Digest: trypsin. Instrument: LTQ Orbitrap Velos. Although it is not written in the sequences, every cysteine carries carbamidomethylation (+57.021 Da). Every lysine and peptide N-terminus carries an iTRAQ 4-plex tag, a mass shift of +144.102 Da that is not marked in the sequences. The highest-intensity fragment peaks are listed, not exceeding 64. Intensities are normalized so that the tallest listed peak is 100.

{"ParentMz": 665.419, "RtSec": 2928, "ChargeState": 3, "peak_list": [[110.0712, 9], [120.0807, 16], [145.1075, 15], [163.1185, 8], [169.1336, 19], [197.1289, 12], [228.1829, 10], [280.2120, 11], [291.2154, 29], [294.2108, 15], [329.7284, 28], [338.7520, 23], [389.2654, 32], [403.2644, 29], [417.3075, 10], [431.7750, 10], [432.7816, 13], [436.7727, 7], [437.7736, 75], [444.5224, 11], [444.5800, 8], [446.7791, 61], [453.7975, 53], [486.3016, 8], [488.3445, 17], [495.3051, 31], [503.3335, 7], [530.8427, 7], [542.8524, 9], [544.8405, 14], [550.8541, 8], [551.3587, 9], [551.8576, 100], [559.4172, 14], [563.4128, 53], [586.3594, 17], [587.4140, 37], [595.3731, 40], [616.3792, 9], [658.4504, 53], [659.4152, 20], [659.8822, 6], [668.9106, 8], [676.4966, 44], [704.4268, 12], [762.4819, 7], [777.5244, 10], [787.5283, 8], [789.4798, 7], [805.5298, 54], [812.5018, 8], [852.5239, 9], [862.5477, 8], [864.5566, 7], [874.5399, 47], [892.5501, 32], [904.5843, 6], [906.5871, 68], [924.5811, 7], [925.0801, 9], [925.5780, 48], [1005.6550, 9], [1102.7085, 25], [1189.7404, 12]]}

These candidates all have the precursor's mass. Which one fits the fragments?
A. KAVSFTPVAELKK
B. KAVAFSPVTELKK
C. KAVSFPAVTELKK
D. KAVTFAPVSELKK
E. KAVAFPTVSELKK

B - KAVAFSPVTELKK.

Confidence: secure
Annotated peaks: 291.2154 y1, 563.4128 y2, 676.4966 y3, 338.7520 y3^2, 906.5871 y5, 453.7975 y5^2, 1005.6550 y6, 503.3335 y6^2, 1102.7085 y7, 551.8576 y7^2, 668.9106 y9^2, 704.4268 y10^2, 789.4798 y12^2, 417.3075 b1, 488.3445 b2, 587.4140 b3, 294.2108 b3^2, 658.4504 b4, 329.7284 b4^2, 403.2644 b5^2, 892.5501 b6, 446.7791 b6^2, 495.3051 b7^2, 544.8405 b8^2, 659.8822 b10^2, 852.5239 b12^2, 787.5283 y4-H2O, 542.8524 y7-H2O^2, 874.5399 b6-H2O, 437.7736 b6-H2O^2, 486.3016 b7-H2O^2, 586.3594 b9-H2O^2, 559.4172 a3, 864.5566 a6, 659.4152 precursor-H2O^3, 169.1336 internal-PV-CO, 197.1289 internal-PV, 616.3792 internal-TELK, 812.5018 internal-PVTELK, 120.0807 immonium F, 145.1075 whole tag